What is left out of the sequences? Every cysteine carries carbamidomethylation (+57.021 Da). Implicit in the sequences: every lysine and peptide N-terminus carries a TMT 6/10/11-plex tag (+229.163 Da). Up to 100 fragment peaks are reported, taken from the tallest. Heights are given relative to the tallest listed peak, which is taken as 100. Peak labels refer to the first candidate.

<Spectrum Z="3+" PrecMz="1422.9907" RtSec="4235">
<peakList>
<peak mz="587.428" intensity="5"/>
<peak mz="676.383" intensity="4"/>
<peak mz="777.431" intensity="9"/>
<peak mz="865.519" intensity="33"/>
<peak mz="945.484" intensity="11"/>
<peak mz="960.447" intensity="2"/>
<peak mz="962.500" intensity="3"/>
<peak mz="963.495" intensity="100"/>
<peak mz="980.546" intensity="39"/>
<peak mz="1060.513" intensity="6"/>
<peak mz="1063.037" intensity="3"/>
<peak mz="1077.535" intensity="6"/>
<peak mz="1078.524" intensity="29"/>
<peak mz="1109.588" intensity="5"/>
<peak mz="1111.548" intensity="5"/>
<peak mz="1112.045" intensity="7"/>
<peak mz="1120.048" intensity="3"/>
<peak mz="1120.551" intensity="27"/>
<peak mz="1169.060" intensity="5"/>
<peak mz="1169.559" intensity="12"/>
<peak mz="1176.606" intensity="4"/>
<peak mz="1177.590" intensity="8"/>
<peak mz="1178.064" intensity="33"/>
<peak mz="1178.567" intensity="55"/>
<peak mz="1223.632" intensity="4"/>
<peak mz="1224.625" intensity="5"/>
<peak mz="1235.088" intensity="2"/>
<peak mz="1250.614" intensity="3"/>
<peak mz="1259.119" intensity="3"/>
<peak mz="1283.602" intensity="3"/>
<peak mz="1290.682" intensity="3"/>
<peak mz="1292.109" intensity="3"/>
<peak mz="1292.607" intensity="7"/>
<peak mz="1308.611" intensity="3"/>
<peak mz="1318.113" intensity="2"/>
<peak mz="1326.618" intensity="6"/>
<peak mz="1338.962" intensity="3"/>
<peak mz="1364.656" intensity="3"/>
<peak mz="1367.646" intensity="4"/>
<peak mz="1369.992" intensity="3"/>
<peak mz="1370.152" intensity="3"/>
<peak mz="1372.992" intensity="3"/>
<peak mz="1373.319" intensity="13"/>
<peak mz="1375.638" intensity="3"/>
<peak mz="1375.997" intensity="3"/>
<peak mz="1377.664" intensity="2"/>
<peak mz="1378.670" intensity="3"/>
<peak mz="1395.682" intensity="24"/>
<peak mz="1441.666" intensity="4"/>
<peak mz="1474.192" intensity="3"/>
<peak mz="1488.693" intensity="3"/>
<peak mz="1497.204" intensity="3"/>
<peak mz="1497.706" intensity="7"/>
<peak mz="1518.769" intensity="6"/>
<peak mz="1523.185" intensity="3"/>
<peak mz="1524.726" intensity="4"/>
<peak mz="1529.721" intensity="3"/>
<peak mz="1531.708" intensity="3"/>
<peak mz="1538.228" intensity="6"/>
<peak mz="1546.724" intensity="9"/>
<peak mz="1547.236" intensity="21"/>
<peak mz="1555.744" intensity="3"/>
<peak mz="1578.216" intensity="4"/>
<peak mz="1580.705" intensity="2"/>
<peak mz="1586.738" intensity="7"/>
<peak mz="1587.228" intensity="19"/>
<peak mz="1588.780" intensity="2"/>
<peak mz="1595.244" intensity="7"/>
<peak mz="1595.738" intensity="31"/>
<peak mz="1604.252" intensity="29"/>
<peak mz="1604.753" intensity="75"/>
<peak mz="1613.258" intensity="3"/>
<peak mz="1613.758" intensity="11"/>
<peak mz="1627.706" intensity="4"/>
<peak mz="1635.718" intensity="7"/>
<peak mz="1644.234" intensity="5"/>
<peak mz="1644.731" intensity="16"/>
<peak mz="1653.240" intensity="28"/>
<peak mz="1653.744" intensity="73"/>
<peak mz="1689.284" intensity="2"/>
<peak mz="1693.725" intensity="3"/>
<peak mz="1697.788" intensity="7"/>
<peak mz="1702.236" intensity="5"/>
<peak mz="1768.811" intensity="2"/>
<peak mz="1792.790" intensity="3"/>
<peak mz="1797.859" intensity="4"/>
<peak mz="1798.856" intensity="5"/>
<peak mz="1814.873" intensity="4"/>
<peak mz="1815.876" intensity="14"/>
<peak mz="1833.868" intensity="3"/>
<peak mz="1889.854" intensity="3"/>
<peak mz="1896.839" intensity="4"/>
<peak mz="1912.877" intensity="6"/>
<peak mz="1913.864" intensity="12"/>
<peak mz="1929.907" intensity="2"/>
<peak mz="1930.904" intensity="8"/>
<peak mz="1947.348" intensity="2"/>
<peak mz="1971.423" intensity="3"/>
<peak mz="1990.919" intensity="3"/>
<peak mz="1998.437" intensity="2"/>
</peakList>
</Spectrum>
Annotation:
- 587.428: b1
- 676.383: y4
- 777.431: y5
- 865.519: b3
- 945.484: y7-H2O
- 963.495: y7
- 980.546: b4
- 1060.513: y8-NH3
- 1063.037: b12^2+
- 1077.535: y8
- 1109.588: b5
- 1111.548: b13-H2O^2+
- 1112.045: b13-NH3^2+
- 1120.551: b13^2+
- 1169.060: b14-H2O^2+
- 1169.559: b14-NH3^2+
- 1176.606: y9
- 1178.064: b14^2+
- 1178.567: b14^2+ isotope
- 1223.632: b6
- 1224.625: b6 isotope
- 1235.088: b15^2+
- 1283.602: b16-NH3^2+
- 1292.109: b16^2+
- 1292.607: b16^2+ isotope
- 1326.618: b17-H3PO4^2+
- 1377.664: b8-H2O
- 1378.670: b8-H2O isotope
- 1395.682: b8
- 1497.204: b20-H3PO4^2+
- 1497.706: b20-H3PO4^2+ isotope
- 1524.726: b9
- 1546.724: b21-H3PO4^2+
- 1547.236: b21-H3PO4^2+ isotope
- 1595.244: y25-H3PO4^2+
- 1595.738: b21^2+
- 1635.718: y25-NH3^2+
- 1644.234: y25^2+
- 1644.731: y25^2+ isotope
- 1814.873: y15-H3PO4
- 1912.877: y15
- 1929.907: y16-H3PO4
Candidate: KYDDENGDEENKDDNNS[Phospho]NNIVNGETGNEK
ID confidence: 99%
Molecular formula: C160[13C]16H277N44[15N]4O72P
Error: -3.3 ppm
Share of listed intensity explained: 54%
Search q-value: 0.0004
Source protein: RNA-binding protein, putative (PF3D7_1110400, Q8IIQ7)
Species: Plasmodium falciparum
Residues whose order the peaks leave open: Y2-D3, G7-D8, E10-K12, S17-I20, G23-E24, G26-K29

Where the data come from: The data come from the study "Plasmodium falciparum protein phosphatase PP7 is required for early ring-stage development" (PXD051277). Taxon: Plasmodium falciparum 3D7. The sample: strain: 3D7 DiCre PP7-HA:loxP; material: schizonts (saponin-lysed parasite pellet); medium: RPMI 1640 with Albumax II in human erythrocytes; extract: SMOAC phosphopeptide enrichment, basic reversed-phase fractionation; tmt channels: vehicle (DMSO) vs rapamycin-induced PP7 disruption, 5 each; fraction: fraction 4. Enzyme: trypsin. Spectra were recorded on Orbitrap Eclipse using CID fragmentation.